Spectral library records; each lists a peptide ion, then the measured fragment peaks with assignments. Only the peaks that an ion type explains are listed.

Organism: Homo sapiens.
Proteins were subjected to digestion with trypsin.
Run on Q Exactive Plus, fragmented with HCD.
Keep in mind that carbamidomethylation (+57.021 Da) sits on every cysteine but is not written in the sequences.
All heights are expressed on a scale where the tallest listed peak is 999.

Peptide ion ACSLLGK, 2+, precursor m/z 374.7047
677.368 = 294 y6, 517.334 = 807 y5,
499.329 = 76 y5-18, 430.303 = 230 y4,
361.154 = 246 int. CSL, 343.144 = 178 int. CSL-18,
339.187 = 126 y6^2+, 317.217 = 711 y3,
232.074 = 146 b2, 204.134 = 999 y2,
204.080 = 210 a2, 186.123 = 163 y2-18,
147.113 = 292 y1, 133.043 = 144 immonium C(cam),
130.086 = 188 y1-17, 129.102 = 630 y1-18
Posterior probability: 99%

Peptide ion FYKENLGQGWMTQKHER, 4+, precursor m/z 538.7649
798.418 = 373 y6, 682.313 = 253 b5,
679.323 = 540 y11^2+, 650.817 = 246 y10^2+,
642.304 = 419 y10-17^2+, 614.638 = 335 y15^3+,
586.785 = 590 y9^2+, 569.305 = 217 y4,
558.275 = 184 y8^2+, 510.252 = 143 b9-18^2+,
465.235 = 315 y7^2+, 441.220 = 309 y3,
399.711 = 204 y6^2+, 283.143 = 361 a2,
175.118 = 258 y1, 159.091 = 215 immonium W,
136.076 = 307 immonium Y, 120.081 = 999 immonium F,
110.069 = 104 immonium H
Posterior probability: 99%

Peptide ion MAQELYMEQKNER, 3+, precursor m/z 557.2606
1210.576 = 197 y9, 1097.507 = 878 y8,
934.434 = 994 y7, 803.401 = 787 y6,
770.372 = 552 y12^2+ isotope, 769.864 = 472 y12^2+,
734.352 = 418 y11^2+, 725.845 = 999 y11-17^2+,
725.350 = 570 y11-18^2+, 674.361 = 671 y5,
670.319 = 608 y10^2+, 661.319 = 308 y10-18^2+,
605.798 = 609 y9^2+, 549.258 = 461 y8^2+,
546.302 = 299 y4, 467.725 = 465 y7^2+,
418.207 = 473 y3, 393.198 = 174 y6-18^2+,
331.138 = 220 b3, 203.085 = 201 b2,
200.101 = 260 int. AQ, 175.119 = 504 y1,
175.090 = 820 a2, 136.075 = 677 immonium Y,
104.053 = 439 immonium M, 101.071 = 168 immonium Q
Posterior probability: 99%